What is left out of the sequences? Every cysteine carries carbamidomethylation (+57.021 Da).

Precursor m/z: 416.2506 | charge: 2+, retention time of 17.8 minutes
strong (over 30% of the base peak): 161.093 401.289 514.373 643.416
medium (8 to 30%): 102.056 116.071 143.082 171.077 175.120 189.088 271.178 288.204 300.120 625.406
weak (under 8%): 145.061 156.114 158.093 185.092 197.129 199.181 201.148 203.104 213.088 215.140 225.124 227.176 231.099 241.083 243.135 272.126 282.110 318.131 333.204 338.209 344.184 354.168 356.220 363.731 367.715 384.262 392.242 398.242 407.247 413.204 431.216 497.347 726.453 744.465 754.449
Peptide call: unassigned
Measured neutral mass: 830.487 Da

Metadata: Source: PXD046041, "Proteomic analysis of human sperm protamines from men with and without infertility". The biological material was derived from Homo sapiens. Recorded for this sample: material: sperm; extract: acid-extracted protamines, gel bands of protamine 1 and 2. Protease for the digest: trypsin. The mass spectrometer used for acquisition was Orbitrap Fusion Lumos.